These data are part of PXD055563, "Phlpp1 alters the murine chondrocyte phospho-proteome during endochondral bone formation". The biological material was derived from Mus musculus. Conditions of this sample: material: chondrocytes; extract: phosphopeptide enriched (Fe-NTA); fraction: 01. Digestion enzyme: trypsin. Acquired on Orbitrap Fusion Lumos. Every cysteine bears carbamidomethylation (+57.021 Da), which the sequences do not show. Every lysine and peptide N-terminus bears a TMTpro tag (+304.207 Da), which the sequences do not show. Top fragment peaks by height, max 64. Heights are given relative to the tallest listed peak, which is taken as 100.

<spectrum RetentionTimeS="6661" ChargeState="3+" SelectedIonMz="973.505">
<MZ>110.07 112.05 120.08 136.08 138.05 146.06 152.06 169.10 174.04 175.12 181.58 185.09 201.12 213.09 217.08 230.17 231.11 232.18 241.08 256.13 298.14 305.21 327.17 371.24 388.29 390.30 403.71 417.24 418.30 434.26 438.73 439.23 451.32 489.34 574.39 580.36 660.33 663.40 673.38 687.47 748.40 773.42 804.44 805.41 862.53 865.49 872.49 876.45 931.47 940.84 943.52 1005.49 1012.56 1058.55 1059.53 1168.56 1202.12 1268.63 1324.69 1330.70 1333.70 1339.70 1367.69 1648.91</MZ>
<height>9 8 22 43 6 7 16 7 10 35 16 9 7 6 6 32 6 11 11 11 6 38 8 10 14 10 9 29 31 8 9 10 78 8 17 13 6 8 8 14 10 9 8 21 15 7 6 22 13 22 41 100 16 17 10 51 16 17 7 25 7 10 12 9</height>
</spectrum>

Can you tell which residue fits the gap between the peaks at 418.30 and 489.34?
Measured gap 71.04 versus residue mass 71.04: a match to alanine (A).

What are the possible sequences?
IAS(+79.97)DEEIQGTKDAVIQDLER (confidence 99%)

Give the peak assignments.
  175.12 y1
  305.21 tag ion
  390.30 a1
  417.24 y3
  418.30 b1
  489.34 b2
  660.33 y5
  673.38 b4-H3PO4
  773.42 y6
  872.49 y7
  931.47 b6-H3PO4
  940.84 parent-H3PO4^3
  943.52 y8
  1058.55 y9
  1202.12 y19-H3PO4^2
  1648.91 y12
Looks chimeric with: WGEAGAEYVVESTGVFTTM(+15.99)EK (3+, m/z 972.49): y1 451.32, y2 580.36, b4 748.40, b5 805.41, b6 876.45, b7 1005.49, b8 1168.56, y9 1333.70